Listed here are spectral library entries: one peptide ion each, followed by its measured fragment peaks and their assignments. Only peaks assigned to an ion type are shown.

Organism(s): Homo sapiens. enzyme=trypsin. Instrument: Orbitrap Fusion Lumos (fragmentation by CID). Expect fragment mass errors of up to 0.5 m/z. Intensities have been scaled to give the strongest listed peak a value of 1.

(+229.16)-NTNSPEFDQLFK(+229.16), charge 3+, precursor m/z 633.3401
<376.34, 0.23> "y1"
<377.32, 0.01> "y1 iso1"
<510.36, 0.04> "b7++"
<523.45, 0.60> "y2"
<524.46, 0.03> "y2 iso1"
<559.39, 0.06> "b3"
<567.83, 0.05> "b8++"
<646.35, 0.08> "b4"
<679.59, 0.07> "b10-H2O++"
<688.49, 1.00> "b10++"
<753.08, 0.03> "b11-H2O++"
<762.02, 0.23> "b11++"
<872.55, 0.09> "b6"
<1019.60, 0.03> "b7"
<1134.57, 0.01> "b8"
ID confidence: very high

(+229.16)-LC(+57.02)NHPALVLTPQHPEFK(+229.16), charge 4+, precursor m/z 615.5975
<375.41, 0.47> "y4++"
<377.87, 0.28> "b4++"
<426.16, 0.07> "b5++"
<444.01, 0.15> "y5++"
<461.93, 0.59> "b6++"
<518.54, 0.58> "b7++"
<523.35, 0.25> "y2"
<524.40, 0.10> "y2 iso1"
<556.50, 0.63> "y7++"
<568.13, 0.54> "b8++"
<569.66, 0.92> "y13+++"
<571.32, 0.72> "b13+++"
<606.98, 0.30> "y8++"
<624.70, 0.18> "b9++"
<646.63, 0.08> "b15+++"
<652.44, 0.12> "y3"
<654.58, 0.19> "y9-H2O++"
<663.75, 0.58> "y9++"
<675.26, 0.33> "b10++"
<712.94, 0.30> "y10++"
<737.44, 0.09> "b4-NH3"
<749.49, 1.00> "y4"
<750.50, 0.49> "y4 iso1"
<754.39, 0.71> "b4"
<755.39, 0.35> "b4 iso1"
<769.49, 0.32> "y11++"
<778.89, 0.12> "b12-NH3++ or b12-H2O++"
<787.34, 0.12> "b12++"
<805.34, 0.22> "y12++"
<853.95, 0.50> "y13++"
<856.38, 0.33> "b13++"
<1111.74, 0.06> "y7"
ID confidence: very high

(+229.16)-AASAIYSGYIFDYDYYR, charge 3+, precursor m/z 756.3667
<338.23, 0.10> "y2"
<466.91, 0.24> "b8-H2O++"
<475.90, 0.12> "b8++"
<501.29, 0.10> "y3"
<502.26, 0.04> "y3 iso1"
<557.50, 0.75> "b9++"
<578.11, 0.09> "y8++"
<614.15, 1.00> "b10++"
<616.35, 0.16> "y4"
<617.29, 0.06> "y4 iso1"
<643.45, 0.22> "b5"
<644.47, 0.07> "b5 iso1"
<659.55, 0.03> "y9++"
<687.32, 0.12> "b11++"
<687.98, 0.19> "y10++"
<731.49, 0.08> "y11++"
<779.41, 0.15> "y5"
<806.51, 0.13> "b6"
<807.51, 0.08> "b6 iso1"
<826.79, 0.17> "b13++"
<893.54, 0.06> "b7"
<894.46, 0.27> "y6"
<895.44, 0.19> "y6 iso1"
<950.53, 0.22> "b8"
<951.54, 0.15> "b8 iso1"
<965.86, 0.21> "b15++"
<1023.46, 0.05> "y7-H2O"
<1041.52, 0.52> "y7"
<1047.43, 0.15> "b16++"
<1113.61, 0.18> "b9"
<1154.55, 0.08> "y8"
<1226.72, 0.05> "b10"
<1227.72, 0.03> "b10 iso1"
ID confidence: very high